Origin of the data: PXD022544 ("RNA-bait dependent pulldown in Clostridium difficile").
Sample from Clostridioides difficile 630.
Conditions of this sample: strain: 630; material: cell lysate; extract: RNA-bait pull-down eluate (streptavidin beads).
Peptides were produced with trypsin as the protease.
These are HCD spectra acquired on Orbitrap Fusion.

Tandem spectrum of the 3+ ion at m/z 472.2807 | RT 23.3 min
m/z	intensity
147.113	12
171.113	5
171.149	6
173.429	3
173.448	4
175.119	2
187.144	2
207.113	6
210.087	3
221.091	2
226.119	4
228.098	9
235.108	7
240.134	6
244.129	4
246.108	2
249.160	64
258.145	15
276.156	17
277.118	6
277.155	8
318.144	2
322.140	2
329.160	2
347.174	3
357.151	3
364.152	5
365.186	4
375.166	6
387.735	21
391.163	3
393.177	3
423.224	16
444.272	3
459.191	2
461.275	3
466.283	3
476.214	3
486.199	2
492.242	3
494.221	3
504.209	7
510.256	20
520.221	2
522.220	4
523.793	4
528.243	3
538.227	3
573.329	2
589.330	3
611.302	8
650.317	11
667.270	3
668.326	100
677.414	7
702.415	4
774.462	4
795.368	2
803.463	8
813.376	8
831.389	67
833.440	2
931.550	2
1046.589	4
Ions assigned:
m/z 147.11: y1 +K
m/z 461.28: y4 +TNV
m/z 589.33: y5 +Q
m/z 702.42: y6 +L
m/z 803.46: y7 +T
m/z 931.55: y8 +K
m/z 466.28: y8^2
m/z 1046.59: y9 +D
m/z 523.79: y9^2
m/z 573.33: y10^2 +V
m/z 171.11: b2 +GI
Call: GIVVDKTLQTNVK
Confidence in the match: strong, 90%
Calculated monoisotopic mass: 1413.8191 Da | Precursor error: +0.8 ppm | Bond coverage: 9 of 12 | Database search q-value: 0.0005 | Protein match: Oxidoreductase (CD630_16230, Q186H7) | Species: Clostridioides difficile | Precursor neutral mass: 1413.820 Da | Order taken from the database: G1-I2, T10-V12